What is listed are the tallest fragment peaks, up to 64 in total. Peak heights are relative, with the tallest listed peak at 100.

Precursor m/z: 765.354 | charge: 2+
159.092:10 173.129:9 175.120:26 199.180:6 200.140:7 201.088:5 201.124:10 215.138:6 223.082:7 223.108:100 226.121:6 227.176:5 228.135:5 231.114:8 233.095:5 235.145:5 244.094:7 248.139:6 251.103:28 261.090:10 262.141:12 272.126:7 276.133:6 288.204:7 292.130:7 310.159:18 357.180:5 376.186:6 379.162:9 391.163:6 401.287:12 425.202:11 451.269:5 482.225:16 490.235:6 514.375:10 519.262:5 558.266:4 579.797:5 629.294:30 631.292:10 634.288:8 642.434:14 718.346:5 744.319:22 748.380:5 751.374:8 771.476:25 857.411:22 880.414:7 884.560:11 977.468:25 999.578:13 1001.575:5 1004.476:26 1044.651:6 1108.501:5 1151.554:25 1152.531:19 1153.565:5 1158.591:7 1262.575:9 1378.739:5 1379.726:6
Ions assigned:
262.141  y2
425.202  y3
482.225  y4
629.294  y5
744.319  y6
857.411  y7
1004.476  y8
1151.554  y9
251.103  b2
379.162  b3
1262.575  y10-NH3
631.292  y10-H2O++
233.095  b2-H2O
223.108  a2
248.139  int. QF-CO
276.133  int. QF
292.130  int. YQ
376.186  int. FLD
Best candidate: SYQFFLDFGYDK [99%]
Modifications: none; Chemical formula: C75H96N14O21; Theoretical neutral mass: 1528.6874 Da; Intensity explained: 47%; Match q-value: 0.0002

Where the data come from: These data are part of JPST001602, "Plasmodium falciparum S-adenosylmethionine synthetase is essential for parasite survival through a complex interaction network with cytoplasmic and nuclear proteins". Recorded for this sample: organism: Plasmodium falciparum; strain: NF54; extract: streptavidin pull-down of biotinylated proteins; method: nanoLC-MS/MS Orbitrap Exploris 480 DDA positive mode. Proteins were subjected to digestion with trypsin. The spectra were recorded with HCD fragmentation.